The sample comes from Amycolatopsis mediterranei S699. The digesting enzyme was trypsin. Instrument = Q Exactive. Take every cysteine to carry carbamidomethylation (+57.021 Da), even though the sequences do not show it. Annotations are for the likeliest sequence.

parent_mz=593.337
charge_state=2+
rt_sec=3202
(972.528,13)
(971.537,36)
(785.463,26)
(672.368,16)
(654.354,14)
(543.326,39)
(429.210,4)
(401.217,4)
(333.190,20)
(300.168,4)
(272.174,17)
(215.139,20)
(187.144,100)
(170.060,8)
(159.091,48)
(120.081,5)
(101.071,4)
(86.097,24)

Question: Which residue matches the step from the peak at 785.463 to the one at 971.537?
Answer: The residue mass of tryptophan (W) is 186.079, which matches the gap of 186.074.

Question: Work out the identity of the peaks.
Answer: 333.190 y2+, 543.326 y4+, 672.368 y5+, 785.463 y6+, 971.537 y7+, 215.139 b2+, 401.217 b3+, 654.354 y5-H2O+, 187.144 a2+, 272.174 internal LW-CO, 300.168 internal LW, 429.210 internal WIE, 86.097 imm. L/I, 159.091 imm. W

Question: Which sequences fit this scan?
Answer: TLWIEPLWK - 99%

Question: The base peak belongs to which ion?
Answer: The identity of the m/z 187.144 peak is a2+: the first 2 residues (TL), charge 1+, minus CO.